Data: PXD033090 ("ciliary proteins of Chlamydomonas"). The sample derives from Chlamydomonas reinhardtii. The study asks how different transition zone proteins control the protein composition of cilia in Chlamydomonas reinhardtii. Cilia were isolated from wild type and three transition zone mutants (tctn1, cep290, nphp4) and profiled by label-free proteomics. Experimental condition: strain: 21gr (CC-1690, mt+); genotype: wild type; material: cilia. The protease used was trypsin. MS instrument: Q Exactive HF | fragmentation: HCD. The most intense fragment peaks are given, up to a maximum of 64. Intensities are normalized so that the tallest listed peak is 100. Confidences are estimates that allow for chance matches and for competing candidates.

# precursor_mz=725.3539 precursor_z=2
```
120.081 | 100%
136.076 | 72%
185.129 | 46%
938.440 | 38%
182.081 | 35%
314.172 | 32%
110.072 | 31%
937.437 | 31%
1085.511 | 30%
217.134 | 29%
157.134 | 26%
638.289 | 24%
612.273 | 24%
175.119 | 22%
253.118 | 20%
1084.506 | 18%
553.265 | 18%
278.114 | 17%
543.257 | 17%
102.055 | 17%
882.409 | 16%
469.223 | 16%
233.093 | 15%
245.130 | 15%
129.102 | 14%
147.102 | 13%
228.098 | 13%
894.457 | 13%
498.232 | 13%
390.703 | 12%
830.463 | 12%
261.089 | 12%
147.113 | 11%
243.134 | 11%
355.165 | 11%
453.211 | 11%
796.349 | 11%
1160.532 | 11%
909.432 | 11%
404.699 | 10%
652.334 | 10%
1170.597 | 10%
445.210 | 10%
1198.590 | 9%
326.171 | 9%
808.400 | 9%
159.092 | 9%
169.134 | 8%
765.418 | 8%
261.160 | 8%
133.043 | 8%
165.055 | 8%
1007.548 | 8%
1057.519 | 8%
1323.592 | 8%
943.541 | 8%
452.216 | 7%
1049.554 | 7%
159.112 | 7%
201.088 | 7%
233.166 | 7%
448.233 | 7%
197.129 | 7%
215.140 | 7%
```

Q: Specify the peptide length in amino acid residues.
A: Length: 12 residues.

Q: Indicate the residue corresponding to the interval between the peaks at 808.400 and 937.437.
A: For a gap of 129.037, the match is glutamate (E), with residue mass 129.043.

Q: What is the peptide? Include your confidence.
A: ERPDNPVEFLAY
Probability: 0.98
Not ruled out: -

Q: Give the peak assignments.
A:
ion	m/z
y1	182.08
y2	253.12
b4	498.23
b5	612.27
b6(2+)	355.17
b7	808.40
b7(2+)	404.70
b8	937.44
b8(2+)	469.22
b9	1084.51
a1	102.06
int(PVE)	326.17
immonium F	120.08
immonium Y	136.08

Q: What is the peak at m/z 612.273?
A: The peak at m/z 612.273 belongs to b5, i.e. the first 5 residues (ERPDN), charge 1+.

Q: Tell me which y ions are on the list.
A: y1 and y2.